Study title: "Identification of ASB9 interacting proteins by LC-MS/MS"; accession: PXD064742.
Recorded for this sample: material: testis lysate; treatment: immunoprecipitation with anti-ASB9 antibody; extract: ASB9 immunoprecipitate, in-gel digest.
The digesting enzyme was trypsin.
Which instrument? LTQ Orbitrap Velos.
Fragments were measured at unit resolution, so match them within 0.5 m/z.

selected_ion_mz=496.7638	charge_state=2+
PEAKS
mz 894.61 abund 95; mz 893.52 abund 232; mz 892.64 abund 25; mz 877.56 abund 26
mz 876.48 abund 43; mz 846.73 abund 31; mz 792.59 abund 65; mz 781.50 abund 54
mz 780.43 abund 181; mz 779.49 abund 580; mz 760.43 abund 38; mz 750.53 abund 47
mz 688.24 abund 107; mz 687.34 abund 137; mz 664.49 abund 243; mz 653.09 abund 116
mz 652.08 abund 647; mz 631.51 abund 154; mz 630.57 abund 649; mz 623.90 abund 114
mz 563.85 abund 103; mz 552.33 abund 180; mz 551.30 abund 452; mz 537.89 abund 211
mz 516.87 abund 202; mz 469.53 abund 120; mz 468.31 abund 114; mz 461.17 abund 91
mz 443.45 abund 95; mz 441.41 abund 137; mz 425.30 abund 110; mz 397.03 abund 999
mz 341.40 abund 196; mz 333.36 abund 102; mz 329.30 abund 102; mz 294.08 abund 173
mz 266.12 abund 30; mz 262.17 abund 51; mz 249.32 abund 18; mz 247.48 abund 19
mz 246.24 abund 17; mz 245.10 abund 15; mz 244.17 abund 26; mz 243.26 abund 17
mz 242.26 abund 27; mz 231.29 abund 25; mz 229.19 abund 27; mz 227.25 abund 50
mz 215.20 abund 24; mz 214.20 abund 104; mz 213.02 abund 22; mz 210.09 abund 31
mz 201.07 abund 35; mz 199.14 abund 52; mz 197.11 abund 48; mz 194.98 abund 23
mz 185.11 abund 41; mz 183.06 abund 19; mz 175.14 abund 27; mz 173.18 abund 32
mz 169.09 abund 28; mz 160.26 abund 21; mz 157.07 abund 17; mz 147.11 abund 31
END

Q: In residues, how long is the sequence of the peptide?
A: Residues: 8.

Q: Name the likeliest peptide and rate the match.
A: VNDLAFWK (99%)

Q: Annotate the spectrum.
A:
| m/z | ion |
|---|---|
| 147.11 | y1 |
| 333.36 | y2 |
| 551.30 | y4 |
| 664.49 | y5 |
| 779.49 | y6 |
| 893.52 | y7 |
| 214.20 | b2 |
| 329.30 | b3 |
| 876.48 | y7-NH3 |
| 197.11 | b2-NH3 |
| 425.30 | b4-NH3 |
| 552.33 | y4+i |
| 780.43 | y6+i |
| 877.56 | y7-NH3+i |
| 894.61 | y7+i |